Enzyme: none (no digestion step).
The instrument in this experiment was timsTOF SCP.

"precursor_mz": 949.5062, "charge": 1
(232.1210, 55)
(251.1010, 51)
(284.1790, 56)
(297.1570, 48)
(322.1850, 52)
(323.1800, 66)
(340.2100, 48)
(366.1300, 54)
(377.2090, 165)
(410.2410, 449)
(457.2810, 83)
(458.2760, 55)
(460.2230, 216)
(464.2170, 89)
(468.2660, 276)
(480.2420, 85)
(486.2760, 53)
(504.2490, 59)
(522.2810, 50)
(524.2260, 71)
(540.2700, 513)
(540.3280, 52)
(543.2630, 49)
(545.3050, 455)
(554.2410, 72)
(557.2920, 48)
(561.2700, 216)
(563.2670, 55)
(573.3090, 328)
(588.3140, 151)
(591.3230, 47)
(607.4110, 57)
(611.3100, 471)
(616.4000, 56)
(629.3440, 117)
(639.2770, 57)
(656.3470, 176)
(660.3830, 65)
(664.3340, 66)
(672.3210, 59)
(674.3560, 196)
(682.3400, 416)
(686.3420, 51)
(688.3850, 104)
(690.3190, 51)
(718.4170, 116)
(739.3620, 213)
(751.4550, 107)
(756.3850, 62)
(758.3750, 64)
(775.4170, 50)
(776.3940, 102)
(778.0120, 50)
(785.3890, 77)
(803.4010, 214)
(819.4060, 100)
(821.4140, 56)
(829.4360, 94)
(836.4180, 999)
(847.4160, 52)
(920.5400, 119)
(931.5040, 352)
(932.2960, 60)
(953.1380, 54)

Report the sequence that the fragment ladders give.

The precursor appears at m/z 949.5062 with charge 1+; its neutral mass is 948.499 Da.

From a start of water plus a proton (19.018), the y ions read from the C-terminal end:
y(n) 377.2090: +358.1912 = an open gap
y(n) 540.2700: +163.0610 = Y
y(n) 611.3100: +71.0400 = A
y(n) 682.3400: +71.0300 = A
y(n) 739.3620: +57.0220 = G
y(n) 836.4180: +97.0560 = P
Remaining mass between the last y ion and MH+: 113.09 = L/I

b ladder, read from the N-terminal end, beginning with a proton (1.007):
b(n) 410.2410: +409.2337 = an open gap
b(n) 573.3090: +163.0680 = Y
b(n) 674.3560: +101.0470 = T
b(n) 803.4010: +129.0450 = E
Delta (MH+ - H2O - last b): 128.09 = K

Match = LPGAAYTEK, mass (calc.) = 948.492 Da. The masses do not tell L from I, so that choice is not read from the ladders.

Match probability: 99%
Fragment assignments: 297.1570: int. PGAA, 377.2090: y3, 410.2410: b5, 460.2230: int. PGAAY, 540.2700: y4, 545.3050: a6, 561.2700: int. PGAAYT, 573.3090: b6, 611.3100: y5, 656.3470: b7-H2O, 664.3340: y6-H2O, 674.3560: b7, 682.3400: y6, 739.3620: y7, 785.3890: b8-H2O, 803.4010: b8, 819.4060: y8-NH3, 836.4180: y8, 931.5040: precursor-H2O